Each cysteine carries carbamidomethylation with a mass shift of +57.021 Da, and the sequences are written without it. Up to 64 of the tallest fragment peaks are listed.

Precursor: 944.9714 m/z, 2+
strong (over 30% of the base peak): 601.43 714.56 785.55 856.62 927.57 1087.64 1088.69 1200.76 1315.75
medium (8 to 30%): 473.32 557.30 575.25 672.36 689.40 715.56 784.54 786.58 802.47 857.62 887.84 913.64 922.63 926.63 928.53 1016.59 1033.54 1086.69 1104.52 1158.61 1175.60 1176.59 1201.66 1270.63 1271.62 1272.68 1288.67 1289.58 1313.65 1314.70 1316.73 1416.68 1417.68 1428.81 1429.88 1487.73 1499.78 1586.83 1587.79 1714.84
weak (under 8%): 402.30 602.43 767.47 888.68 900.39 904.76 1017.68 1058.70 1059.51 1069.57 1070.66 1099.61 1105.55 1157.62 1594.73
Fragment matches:
402.30  y3
473.32  y4
601.43  y5
714.56  y6
785.55  y7
856.62  y8
927.57  y9
1087.64  y10
1200.76  y11
1315.75  y12
1428.81  y13
1499.78  y14
689.40  b7
802.47  b8
1033.54  b10
1104.52  b11
1175.60  b12
1288.67  b13
1416.68  b14
1487.73  b15
1714.84  b17
767.47  y7-H2O
1069.57  y10-H2O
1070.66  y10-NH3
557.30  b6-NH3
672.36  b7-NH3
784.54  b8-H2O
1157.62  b12-H2O
1158.61  b12-NH3
1270.63  b13-H2O
1271.62  b13-NH3
1586.83  b16 or y15
602.43  y5+i
715.56  y6+i
786.58  y7+i
857.62  y8+i
928.53  y9+i
1088.69  y10+i
1105.55  b11+i
1176.59  b12+i
1201.66  y11+i
1272.68  b13-NH3+i
1289.58  b13+i
1316.73  y12+i
1417.68  b14+i
1429.88  y13+i
Proposed sequence: NMGSALDICAAALQAVQR
How sure: almost certain
Competing matches: none
Theoretical neutral mass: 1887.9295 Da
Mass error: -0.7 ppm
Bond coverage: 13 of 17
Source protein: Calponin-homology (CH) domain-containing protein (CHLRE_17g720500v5, A0A2K3CQA4)
Protein positions: 691-708
Neutral mass: 1887.928 Da

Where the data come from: Taxonomy: Chlamydomonas reinhardtii. The sample: run type: fraction series; material: whole cells; fraction: 50. Peptides were produced with trypsin as the protease. Method used for fragmentation: CID. Expect fragment mass errors of up to 0.5 m/z.